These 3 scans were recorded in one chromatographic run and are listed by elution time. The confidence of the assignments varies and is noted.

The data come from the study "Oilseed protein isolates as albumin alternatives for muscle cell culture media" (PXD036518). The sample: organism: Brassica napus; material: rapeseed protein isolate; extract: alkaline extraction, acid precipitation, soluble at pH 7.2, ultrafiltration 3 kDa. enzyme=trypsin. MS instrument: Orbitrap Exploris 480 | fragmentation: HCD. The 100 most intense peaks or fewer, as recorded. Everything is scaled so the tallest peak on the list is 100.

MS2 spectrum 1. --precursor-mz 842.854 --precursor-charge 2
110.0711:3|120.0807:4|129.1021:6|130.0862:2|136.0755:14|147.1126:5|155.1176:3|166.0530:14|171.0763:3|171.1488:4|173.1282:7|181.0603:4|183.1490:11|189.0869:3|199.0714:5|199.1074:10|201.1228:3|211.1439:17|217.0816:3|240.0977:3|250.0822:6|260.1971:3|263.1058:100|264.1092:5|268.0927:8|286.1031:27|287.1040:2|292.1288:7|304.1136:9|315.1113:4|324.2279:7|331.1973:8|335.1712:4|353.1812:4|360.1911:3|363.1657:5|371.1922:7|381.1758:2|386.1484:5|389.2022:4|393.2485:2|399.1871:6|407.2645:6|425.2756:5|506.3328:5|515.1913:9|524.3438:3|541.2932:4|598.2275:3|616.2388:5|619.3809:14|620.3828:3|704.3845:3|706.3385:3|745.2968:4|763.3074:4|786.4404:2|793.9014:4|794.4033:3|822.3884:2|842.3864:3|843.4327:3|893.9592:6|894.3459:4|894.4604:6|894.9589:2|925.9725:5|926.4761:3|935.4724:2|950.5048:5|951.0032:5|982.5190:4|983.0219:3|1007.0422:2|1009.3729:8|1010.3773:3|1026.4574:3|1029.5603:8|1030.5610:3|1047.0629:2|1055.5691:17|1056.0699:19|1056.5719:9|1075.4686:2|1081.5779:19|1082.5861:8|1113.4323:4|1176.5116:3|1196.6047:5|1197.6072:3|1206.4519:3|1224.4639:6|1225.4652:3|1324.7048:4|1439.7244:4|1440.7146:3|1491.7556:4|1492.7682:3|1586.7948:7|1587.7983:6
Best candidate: VVPGC(cam)AETFMDSQPM(ox) (confidence 35%) / something unlisted (confidence 65%)
Fragment annotation:
| m/z | ion |
|---|---|
| 120.0807 | Imm-F |
| 166.0530 | y1 |
| 171.1488 | a2 |
| 199.1074 | y2-64 |
| 263.1058 | y2 |
| 264.1092 | y2 M+1 |
| 315.1113 | int. PGC(cam) |
| 386.1484 | int. PGC(cam)A |
| 515.1913 | int. PGC(cam)AE |
| 616.2388 | int. PGC(cam)AET |

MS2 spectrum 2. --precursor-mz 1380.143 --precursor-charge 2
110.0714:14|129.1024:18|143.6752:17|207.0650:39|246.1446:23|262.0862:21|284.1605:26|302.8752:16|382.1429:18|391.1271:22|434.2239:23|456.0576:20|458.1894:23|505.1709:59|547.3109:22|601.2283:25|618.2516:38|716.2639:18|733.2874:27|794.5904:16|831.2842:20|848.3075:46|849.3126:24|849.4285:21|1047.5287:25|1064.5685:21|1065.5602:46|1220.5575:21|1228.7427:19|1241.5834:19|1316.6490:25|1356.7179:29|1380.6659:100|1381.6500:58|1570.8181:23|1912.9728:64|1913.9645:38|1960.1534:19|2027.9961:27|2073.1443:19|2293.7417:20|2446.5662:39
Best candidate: C(cam)TENLDDPSSADVYKPSLGYISTLN (confidence 90%)
Fragment annotation:
| m/z | ion |
|---|---|
| 246.1446 | y2 |
| 262.0862 | b2 |
| 391.1271 | b3 |
| 434.2239 | y4 |
| 458.1894 | int. NLDD |
| 505.1709 | b4 |
| 547.3109 | y5 |
| 601.2283 | b5-17 |
| 618.2516 | b5 |
| 716.2639 | b6-17 |
| 733.2874 | b6 |
| 831.2842 | b7-17 |
| 848.3075 | b7 |
| 849.3126 | b7 M+1 |
| 1047.5287 | y10-17 |
| 1064.5685 | y10 |

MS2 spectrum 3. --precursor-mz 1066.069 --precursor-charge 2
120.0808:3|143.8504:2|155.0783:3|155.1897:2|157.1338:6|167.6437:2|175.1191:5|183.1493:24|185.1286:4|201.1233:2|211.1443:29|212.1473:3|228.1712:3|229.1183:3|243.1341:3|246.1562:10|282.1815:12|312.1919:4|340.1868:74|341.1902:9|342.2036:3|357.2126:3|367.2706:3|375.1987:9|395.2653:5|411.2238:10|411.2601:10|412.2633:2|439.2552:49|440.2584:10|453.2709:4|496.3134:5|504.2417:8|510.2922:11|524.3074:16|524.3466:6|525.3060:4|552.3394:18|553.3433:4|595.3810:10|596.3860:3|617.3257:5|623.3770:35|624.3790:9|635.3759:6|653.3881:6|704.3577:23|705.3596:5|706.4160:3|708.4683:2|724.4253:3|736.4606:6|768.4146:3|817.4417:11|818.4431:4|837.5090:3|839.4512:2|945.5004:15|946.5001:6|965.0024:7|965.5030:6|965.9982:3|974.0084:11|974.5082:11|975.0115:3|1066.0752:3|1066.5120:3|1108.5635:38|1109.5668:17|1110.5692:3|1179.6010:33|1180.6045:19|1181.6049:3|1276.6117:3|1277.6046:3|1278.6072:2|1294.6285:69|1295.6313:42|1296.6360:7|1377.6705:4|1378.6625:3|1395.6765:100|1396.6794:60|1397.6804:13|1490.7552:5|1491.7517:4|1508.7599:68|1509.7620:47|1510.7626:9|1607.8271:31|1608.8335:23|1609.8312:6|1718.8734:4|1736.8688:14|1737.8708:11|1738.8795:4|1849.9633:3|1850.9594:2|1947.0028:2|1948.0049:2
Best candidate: ALPLEVLTN(deam)AYQISLEEAR (confidence 99%)
Fragment annotation:
| m/z | ion |
|---|---|
| 157.1338 | a2 |
| 175.1191 | y1 |
| 183.1493 | int. LP-28 |
| 185.1286 | b2 |
| 201.1233 | int. IS |
| 211.1443 | int. LP |
| 212.1473 | int. LP M+1 |
| 229.1183 | int. EV |
| 243.1341 | int. LE |
| 246.1562 | y2 |
| 282.1815 | b3 |
| 340.1868 | int. PLE |
| 341.1902 | int. PLE M+1 |
| 342.2036 | int. LEV |
| 367.2706 | a4 |
| 375.1987 | y3 |
| 395.2653 | b4 |
| 439.2552 | int. PLEV |
| 440.2584 | int. PLEV M+1 |
| 453.2709 | int. LPLE |
| 496.3134 | a5 |
| 504.2417 | y4 |
| 524.3074 | b5 |
| 525.3060 | b5 M+1 |
| 552.3394 | int. PLEVL |
| 553.3433 | int. PLEVL M+1 |
| 595.3810 | a6 |
| 596.3860 | a6 M+1 |
| 617.3257 | y5 |
| 623.3770 | b6 |
| 624.3790 | b6 M+1 |
| 653.3881 | int. PLEVLT |
| 704.3577 | y6 |
| 705.3596 | y6 M+1 |
| 708.4683 | a7 |
| 736.4606 | b7 |
| 817.4417 | y7 |
| 818.4431 | y7 M+1 |
| 837.5090 | b8 |
| 945.5004 | y8 |
| 946.5001 | y8 M+1 |
| 965.0024 | y17-18^2+ |
| 965.5030 | y17-18^2+ M+1 |
| 965.9982 | y17-18^2+ M+2 |
| 974.0084 | y17^2+ |
| 974.5082 | y17^2+ M+1 |
| 975.0115 | y17^2+ M+2 |
| 1066.0752 | parent^2+ |
| 1108.5635 | y9 |
| 1109.5668 | y9 M+1 |
| 1110.5692 | y9 M+2 |
| 1179.6010 | y10 |
| 1180.6045 | y10 M+1 |
| 1181.6049 | y10 M+2 |
| 1276.6117 | y11-18 |
| 1277.6046 | y11-18 M+1 |
| 1278.6072 | y11-18 M+2 |
| 1294.6285 | y11 |
| 1295.6313 | y11 M+1 |
| 1296.6360 | y11 M+2 |
| 1377.6705 | y12-18 |
| 1378.6625 | y12-18 M+1 |
| 1395.6765 | y12 |
| 1396.6794 | y12 M+1 |
| 1397.6804 | y12 M+2 |
| 1490.7552 | y13-18 |
| 1491.7517 | y13-18 M+1 |
| 1508.7599 | y13 |
| 1509.7620 | y13 M+1 |
| 1510.7626 | y13 M+2 |
| 1607.8271 | y14 |
| 1608.8335 | y14 M+1 |
| 1609.8312 | y14 M+2 |
| 1718.8734 | y15-18 |
| 1736.8688 | y15 |
| 1737.8708 | y15 M+1 |
| 1738.8795 | y15 M+2 |
| 1849.9633 | y16 |
| 1850.9594 | y16 M+1 |
| 1947.0028 | y17 |
| 1948.0049 | y17 M+1 |